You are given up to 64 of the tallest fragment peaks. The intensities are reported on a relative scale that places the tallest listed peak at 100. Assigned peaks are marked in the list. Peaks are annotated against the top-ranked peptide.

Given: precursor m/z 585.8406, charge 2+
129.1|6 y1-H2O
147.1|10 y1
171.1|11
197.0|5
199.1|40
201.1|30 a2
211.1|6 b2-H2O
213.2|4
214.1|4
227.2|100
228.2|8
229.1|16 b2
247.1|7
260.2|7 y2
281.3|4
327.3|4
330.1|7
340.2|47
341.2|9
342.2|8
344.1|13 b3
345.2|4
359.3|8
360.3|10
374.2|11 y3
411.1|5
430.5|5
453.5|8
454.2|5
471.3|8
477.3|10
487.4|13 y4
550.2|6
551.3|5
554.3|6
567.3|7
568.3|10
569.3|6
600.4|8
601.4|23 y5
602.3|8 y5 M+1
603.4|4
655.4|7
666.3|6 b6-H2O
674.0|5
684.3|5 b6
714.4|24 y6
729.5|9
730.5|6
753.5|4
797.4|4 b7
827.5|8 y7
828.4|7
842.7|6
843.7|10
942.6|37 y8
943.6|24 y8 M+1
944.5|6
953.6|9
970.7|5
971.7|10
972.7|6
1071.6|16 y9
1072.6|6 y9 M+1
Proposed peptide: VEDLLNLNLK [high]
PTMs: none
Calculated monoisotopic mass: 1169.6656 Da
Precursor error: +0.9 ppm
Intensity explained: 37%
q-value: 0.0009
Precursor neutral mass: 1169.667 Da
Residues the ladder does not order: none

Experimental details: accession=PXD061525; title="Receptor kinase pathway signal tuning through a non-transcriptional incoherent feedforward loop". The sample under study is from Arabidopsis thaliana. Sample details: treatment: CLE45 peptide; material: roots; dose: 20 nM; time: 3 h treatment; extract: anti-GFP immunoprecipitate, gel lane 15-250 kDa. The sample was digested using trypsin. MS/MS acquired on Orbitrap Fusion. Expect fragment mass errors of up to 0.5 m/z.